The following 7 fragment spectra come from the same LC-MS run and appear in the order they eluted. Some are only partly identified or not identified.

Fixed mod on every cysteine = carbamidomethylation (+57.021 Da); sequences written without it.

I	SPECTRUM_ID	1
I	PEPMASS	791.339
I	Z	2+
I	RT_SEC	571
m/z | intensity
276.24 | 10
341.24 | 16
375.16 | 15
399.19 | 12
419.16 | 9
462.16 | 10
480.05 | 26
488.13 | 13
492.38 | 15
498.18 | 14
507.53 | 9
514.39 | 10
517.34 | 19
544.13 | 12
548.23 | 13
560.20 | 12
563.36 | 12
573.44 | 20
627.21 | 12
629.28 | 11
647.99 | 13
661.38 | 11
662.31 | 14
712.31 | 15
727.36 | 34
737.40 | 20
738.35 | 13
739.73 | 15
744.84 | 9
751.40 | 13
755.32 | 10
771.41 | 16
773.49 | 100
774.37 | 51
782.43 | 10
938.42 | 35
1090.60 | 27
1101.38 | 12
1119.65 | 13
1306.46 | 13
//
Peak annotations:
  276.24 y2 +EK
  492.38 y4 +SE
  938.42 y8
  647.99 y11 2+ +VEK
  712.31 y12 2+ +E
  1090.60 b10
  1306.46 b12 +SE
  498.18 b5-H2O
  627.21 b6-NH3
  782.43 precursor-H2O 2+
What it could be:
#1 SAEVEKSDEDSEEK 0.75

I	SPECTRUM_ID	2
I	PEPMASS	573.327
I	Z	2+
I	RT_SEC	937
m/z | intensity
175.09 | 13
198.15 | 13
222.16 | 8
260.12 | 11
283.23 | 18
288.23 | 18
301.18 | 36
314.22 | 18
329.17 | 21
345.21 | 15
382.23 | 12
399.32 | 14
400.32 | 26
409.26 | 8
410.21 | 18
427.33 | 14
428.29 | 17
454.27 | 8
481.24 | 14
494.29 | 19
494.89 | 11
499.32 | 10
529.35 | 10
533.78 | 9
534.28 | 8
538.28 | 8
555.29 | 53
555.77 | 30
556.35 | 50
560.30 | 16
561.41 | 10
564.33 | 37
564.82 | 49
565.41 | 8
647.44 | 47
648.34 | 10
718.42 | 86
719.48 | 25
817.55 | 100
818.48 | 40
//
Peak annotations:
  560.30 y5
  647.44 y6 +S
  718.42 y7 +A
  817.55 y8 +V
  409.26 y8 2+
  494.29 y10 2+ +GI
  329.17 b4
  428.29 b5 +V
  499.32 b6 +A
  345.21 y3-NH3
  198.15 b3-H2O
  410.21 b5-H2O
  481.24 b6-H2O
  301.18 a4
  400.32 a5
  564.82 precursor-H2O 2+
  648.34 y6 13C
  719.48 y7 13C
  818.48 y8 13C
What it could be:
#1 GTGIVASPTSKK 0.90
Monoisotopic mass: 1144.6452 Da
Bond coverage: 5 of 11

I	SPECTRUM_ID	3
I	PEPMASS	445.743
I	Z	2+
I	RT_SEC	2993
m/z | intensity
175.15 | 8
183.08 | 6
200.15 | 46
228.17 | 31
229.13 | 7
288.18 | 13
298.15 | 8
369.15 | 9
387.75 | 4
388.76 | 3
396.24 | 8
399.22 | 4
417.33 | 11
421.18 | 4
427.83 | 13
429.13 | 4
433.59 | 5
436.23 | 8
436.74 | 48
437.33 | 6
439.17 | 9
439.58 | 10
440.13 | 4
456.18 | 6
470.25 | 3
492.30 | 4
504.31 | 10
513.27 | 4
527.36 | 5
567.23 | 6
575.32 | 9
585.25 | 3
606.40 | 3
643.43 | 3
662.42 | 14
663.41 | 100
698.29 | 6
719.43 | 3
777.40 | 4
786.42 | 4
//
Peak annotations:
  175.15 y1 +R
  421.18 y3 +FV
  492.30 y4 +A
  606.40 y5 +N
  663.41 y6 +G
  228.17 b2 +NI
  399.22 b4 +GN
  470.25 b5 +A
  698.29 b7-H2O
  200.15 a2
  436.74 precursor-H2O 2+
What it could be:
#1 NIGNAFVR 0.90
Monoisotopic mass: 889.4770 Da
Bond coverage: 5 of 7

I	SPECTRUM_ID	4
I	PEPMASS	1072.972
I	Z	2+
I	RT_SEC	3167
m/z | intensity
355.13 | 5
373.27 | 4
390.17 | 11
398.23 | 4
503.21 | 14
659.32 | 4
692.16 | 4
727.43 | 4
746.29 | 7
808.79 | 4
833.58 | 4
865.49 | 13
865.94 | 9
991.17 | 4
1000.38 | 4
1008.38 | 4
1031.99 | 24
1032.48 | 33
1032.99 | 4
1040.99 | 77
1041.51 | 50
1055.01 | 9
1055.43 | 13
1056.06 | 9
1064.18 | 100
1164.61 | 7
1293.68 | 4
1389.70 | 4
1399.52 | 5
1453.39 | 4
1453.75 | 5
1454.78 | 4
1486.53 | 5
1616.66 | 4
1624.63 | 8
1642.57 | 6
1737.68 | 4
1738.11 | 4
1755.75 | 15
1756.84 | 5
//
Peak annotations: nothing assigned
What it could be: unassigned

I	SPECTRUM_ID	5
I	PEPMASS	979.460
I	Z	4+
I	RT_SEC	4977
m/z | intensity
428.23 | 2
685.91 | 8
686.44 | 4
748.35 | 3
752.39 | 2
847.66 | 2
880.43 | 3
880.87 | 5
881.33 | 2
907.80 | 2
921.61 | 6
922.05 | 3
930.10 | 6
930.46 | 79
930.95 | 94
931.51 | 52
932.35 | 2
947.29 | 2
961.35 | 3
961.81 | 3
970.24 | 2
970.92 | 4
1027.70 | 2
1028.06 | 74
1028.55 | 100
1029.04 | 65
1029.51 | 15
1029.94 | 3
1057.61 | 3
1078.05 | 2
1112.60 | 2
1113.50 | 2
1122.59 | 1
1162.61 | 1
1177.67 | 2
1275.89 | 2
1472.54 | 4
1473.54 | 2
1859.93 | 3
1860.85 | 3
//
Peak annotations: nothing assigned
What it could be: no peptide assigned

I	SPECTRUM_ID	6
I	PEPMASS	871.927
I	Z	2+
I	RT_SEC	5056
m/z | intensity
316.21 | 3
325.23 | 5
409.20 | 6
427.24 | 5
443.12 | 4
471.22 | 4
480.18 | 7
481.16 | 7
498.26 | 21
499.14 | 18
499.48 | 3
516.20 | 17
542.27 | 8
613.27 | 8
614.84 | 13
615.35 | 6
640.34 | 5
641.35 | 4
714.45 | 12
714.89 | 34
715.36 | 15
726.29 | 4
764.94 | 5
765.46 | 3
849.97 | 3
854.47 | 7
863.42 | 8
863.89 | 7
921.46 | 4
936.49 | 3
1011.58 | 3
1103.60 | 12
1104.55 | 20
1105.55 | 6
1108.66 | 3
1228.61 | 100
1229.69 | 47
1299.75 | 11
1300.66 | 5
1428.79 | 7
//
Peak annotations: nothing assigned
What it could be: no confident match

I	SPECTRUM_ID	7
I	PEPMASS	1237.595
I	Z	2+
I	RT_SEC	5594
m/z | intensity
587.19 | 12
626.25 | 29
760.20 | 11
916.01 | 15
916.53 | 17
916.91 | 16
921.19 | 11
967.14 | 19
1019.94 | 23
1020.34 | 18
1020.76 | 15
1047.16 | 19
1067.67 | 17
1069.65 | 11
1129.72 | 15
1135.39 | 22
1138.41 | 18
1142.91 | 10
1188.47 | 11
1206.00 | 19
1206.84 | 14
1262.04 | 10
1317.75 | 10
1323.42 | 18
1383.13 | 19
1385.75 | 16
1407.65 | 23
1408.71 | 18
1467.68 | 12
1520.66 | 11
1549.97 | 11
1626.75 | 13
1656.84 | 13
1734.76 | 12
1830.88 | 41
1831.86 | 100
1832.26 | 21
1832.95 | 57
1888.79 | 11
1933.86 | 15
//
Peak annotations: nothing assigned
What it could be: none found

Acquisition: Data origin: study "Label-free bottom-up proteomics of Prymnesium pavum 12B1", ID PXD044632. Species: Prymnesium parvum. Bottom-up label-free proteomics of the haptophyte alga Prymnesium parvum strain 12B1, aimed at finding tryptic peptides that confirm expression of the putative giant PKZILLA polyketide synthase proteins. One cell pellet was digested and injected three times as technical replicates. Proteins were cut into peptides with trypsin. The peptide ions were fragmented by CID; the mass spectrometer was Orbitrap Fusion. Fragment tolerance: 0.5 m/z.